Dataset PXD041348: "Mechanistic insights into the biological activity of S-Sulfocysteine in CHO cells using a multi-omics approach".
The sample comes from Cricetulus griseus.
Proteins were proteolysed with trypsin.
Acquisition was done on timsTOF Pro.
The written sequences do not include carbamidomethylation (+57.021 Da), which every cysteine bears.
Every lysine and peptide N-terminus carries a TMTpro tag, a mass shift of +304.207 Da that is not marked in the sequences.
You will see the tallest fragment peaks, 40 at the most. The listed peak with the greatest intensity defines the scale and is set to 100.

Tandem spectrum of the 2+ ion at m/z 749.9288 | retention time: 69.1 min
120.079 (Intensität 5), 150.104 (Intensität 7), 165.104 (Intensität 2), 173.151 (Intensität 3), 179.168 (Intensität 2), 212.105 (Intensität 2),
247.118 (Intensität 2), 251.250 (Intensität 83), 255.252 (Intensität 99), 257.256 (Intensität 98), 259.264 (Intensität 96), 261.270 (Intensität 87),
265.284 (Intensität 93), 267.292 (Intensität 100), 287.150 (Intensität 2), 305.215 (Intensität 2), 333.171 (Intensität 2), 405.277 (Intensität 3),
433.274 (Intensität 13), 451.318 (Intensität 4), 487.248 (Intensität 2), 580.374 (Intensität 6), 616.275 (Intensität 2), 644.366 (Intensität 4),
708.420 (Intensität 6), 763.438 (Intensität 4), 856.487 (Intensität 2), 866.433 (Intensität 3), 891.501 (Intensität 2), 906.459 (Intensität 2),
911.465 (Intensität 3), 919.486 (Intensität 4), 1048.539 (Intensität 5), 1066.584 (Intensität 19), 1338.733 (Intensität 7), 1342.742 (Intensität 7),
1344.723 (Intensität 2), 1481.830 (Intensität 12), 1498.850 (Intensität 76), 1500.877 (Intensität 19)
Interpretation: QPNFQEK - strong
Modifications: only the fixed ones; Elemental formula: C55[13C]14H109N13[15N]4O19; Theoretical neutral mass: 1497.8437 Da; Precursor error: -0.4 ppm; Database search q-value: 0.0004; Observed mass: 1497.843 Da; Order not fixed by the main ion series: P2-N3
Fragment matches:
120.079 (Intensität 5) [immonium F], 150.104 (Intensität 7) [unknown], 165.104 (Intensität 2) [unknown], 173.151 (Intensität 3) [unknown], 179.168 (Intensität 2) [unknown], 212.105 (Intensität 2) [unknown],
247.118 (Intensität 2) [unknown], 251.250 (Intensität 83) [unknown], 255.252 (Intensität 99) [unknown], 257.256 (Intensität 98) [unknown], 259.264 (Intensität 96) [unknown], 261.270 (Intensität 87) [unknown],
265.284 (Intensität 93) [unknown], 267.292 (Intensität 100) [unknown], 287.150 (Intensität 2) [unknown], 305.215 (Intensität 2) [intact tag], 333.171 (Intensität 2) [unknown], 405.277 (Intensität 3) [a1],
433.274 (Intensität 13) [b1], 451.318 (Intensität 4) [y1], 487.248 (Intensität 2) [unknown], 580.374 (Intensität 6) [unknown], 616.275 (Intensität 2) [unknown], 644.366 (Intensität 4) [b3],
708.420 (Intensität 6) [y3], 763.438 (Intensität 4) [unknown], 856.487 (Intensität 2) [unknown], 866.433 (Intensität 3) [unknown], 891.501 (Intensität 2) [a5], 906.459 (Intensität 2) [unknown],
911.465 (Intensität 3) [unknown], 919.486 (Intensität 4) [b5], 1048.539 (Intensität 5) [b6], 1066.584 (Intensität 19) [y6], 1338.733 (Intensität 7) [unknown], 1342.742 (Intensität 7) [unknown],
1344.723 (Intensität 2) [unknown], 1481.830 (Intensität 12) [unknown], 1498.850 (Intensität 76) [p], 1500.877 (Intensität 19) [unknown]